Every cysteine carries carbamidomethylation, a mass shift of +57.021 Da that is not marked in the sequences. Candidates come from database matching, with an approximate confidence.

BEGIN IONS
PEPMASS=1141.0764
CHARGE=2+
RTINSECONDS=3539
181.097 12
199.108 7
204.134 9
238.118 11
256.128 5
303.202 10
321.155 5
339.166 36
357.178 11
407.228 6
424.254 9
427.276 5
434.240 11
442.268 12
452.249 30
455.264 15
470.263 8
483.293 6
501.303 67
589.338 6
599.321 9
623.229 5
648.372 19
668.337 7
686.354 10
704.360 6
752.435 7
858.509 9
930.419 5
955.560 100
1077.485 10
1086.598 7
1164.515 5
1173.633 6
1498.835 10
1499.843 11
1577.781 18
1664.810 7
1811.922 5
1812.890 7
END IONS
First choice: TGPTIFSPFCSMPPLFPTVGK (very strong)
Mods: only the fixed ones
Formula: C107H161N23O28S2
Calculated monoisotopic mass: 2280.1323 Da
Precursor error: +2.6 ppm
Bonds covered: 13 of 20
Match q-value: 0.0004
Annotated peaks: 181.10 (internal PT-H2O), 199.11 (internal PT), 204.13 (y2), 238.12 (b3-H2O), 256.13 (b3), 303.20 (y3), 339.17 (b4-H2O), 357.18 (b4), 442.27 (a5), 452.25 (b5-H2O), 455.26 (internal PPLF), 470.26 (b5), 483.29 (y5-H2O), 501.30 (y5), 599.32 (b6-H2O), 623.23 (internal PFCSM), 648.37 (y6), 686.35 (b7-H2O), 704.36 (b7), 858.51 (y8), 955.56 (y9), 1086.60 (y10), 1173.63 (y11), 1577.78 (y14), 1664.81 (y15)

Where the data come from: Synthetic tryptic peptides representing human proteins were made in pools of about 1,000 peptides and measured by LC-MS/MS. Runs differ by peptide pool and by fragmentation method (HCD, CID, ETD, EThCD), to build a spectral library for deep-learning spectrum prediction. Recorded for this sample: run type: standard; material: synthetic tryptic peptide pool. Spectra were acquired by HCD fragmentation; the instrument was Orbitrap Fusion ETD. The peptides are synthetic standards.